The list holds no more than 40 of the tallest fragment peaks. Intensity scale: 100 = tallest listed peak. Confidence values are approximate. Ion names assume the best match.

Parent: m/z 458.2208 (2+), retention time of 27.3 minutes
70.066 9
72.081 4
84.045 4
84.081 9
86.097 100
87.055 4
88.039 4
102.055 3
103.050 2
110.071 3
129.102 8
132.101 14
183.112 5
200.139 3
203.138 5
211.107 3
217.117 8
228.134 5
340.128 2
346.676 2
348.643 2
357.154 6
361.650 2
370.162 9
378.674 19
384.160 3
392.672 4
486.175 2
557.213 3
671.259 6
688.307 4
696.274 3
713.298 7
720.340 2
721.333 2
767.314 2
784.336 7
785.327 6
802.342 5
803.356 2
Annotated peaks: 86.097 is imm(L/I), 87.055 is imm(N), 110.071 is imm(H), 132.101 is y1, 200.139 is a2, 203.138 is y2, 211.107 is b2-NH3, 228.134 is b2, 348.643 is b6-NH3^2+, 357.154 is b6^2+, 384.160 is b7-NH3^2+, 392.672 is b7^2+, 486.175 is internal NSHM(ox), 688.307 is y6, 696.274 is b6-NH3, 713.298 is b6, 720.340 is b7-CH4SO, 767.314 is b7-NH3, 784.336 is b7, 785.327 is y7-NH3, 802.342 is y7
Best candidate: LNSHM(ox)NAL
Conf.: fairly high
Next best: LNSH(ox)MNAL (very low)
The site of the modification is ambiguous.
Mods: oxidation on M5
Calculated monoisotopic mass: 914.4280 Da
Share of listed intensity explained: 65%
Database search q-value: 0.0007
Precursor neutral mass: 914.427 Da
Cleavage: one end was not made by the enzyme

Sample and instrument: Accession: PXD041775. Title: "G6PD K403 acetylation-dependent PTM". In terms of species, the sample is from Homo sapiens. The digestion used trypsin. Mass spectrometer Q Exactive, fragmentation HCD.